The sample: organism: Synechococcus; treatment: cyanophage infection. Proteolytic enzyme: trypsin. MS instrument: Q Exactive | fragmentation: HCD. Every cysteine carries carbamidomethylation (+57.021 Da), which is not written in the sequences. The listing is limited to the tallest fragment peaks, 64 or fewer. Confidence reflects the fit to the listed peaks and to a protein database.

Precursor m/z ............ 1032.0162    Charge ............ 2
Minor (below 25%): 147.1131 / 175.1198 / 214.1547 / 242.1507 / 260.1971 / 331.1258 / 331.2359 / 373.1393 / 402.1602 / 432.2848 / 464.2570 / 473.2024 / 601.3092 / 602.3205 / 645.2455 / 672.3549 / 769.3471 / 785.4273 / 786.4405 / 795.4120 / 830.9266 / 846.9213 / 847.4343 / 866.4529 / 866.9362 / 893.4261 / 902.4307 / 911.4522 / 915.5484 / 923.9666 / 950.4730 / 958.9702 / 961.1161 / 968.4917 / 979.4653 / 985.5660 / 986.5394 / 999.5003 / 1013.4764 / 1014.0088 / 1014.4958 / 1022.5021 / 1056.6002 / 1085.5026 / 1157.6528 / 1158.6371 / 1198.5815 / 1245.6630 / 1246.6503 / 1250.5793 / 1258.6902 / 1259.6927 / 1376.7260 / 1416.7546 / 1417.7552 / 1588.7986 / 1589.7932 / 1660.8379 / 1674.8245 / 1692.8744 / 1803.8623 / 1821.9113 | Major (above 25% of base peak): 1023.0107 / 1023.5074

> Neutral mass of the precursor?
Applying (m/z − 1.00728) × 2 yields 2062.018 Da.

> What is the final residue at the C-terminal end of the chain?
It is lysine (K).

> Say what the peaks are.
147.1131 → y1
260.1971 → y2
331.2359 → y3
432.2848 → y4
915.5484 → y8
1245.6630 → y11
1376.7260 → y12
1692.8744 → y15
846.9213 → y15++
1821.9113 → y16
911.4522 → y16++
242.1507 → b2
1803.8623 → b16
902.4307 → b16++
958.9702 → b17++
1588.7986 → y14-NH3
1674.8245 → y15-H2O
893.4261 → b16-H2O++
950.4730 → b17-NH3++
214.1547 → a2
1023.0107 → prec-H2O++
1023.5074 → prec-NH3++

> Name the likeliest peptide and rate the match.
QIESTQMNTDRPVMTALK (99%)
Probably mixed in: TNDAAGDGTTTATVLAHAM[+15.9949]VK, charge 2, m/z 1031.00; its peaks: b3 331.1258, y4 464.2570, b5 473.2024, y6 672.3549, y10 1056.6002, y12 1258.6902, y14 1416.7546